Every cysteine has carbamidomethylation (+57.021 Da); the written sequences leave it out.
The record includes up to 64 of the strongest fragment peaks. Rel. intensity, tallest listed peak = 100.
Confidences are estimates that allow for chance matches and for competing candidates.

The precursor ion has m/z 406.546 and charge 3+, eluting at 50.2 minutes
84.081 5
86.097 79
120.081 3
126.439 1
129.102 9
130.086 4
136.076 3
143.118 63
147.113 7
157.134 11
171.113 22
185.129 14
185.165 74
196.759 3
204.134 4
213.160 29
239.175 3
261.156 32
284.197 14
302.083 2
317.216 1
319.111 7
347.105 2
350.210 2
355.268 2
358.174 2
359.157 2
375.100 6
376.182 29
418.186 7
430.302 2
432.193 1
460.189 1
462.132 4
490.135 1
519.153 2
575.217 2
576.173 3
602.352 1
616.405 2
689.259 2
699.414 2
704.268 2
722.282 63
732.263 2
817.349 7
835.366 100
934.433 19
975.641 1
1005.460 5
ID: ITSGCPSPTLGK
ID confidence: 90%
Molecular formula: C51H88N14O18S
Share of listed intensity explained: 17%
Backbone bonds with an ion: 5 of 11
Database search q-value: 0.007
Protein: Aminomethyltransferase (SMACR_04291, A0A8S9A1M3)
Species: Sordaria macrospora
Observed mass: 1216.616 Da
Order not fixed by the main ion series: I1-C5, S7-T9
Marked peaks:
* 147.113 = y1
* 204.134 = y2
* 317.216 = y3
* 602.352 = y6
* 699.414 = y7
* 350.210 = y7^2
* 129.102 = y1-H2O
* 130.086 = y1-NH3
* 84.081 = immonium K-NH3
* 86.097 = immonium L/I

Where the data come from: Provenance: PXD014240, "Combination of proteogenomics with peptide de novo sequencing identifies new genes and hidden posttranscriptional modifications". Sample source (organism): Sordaria macrospora. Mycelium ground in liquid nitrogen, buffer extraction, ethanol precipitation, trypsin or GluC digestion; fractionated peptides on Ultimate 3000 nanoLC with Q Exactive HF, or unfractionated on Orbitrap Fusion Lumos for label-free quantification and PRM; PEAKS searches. Sample details: strain: R19027 (wild type); genotype: wild type; genome: PRJNA391581; material: mycelium; time: 7 days; medium: BMM liquid medium; method: trypsin digestion, pH 8. Protein digestion was performed with trypsin.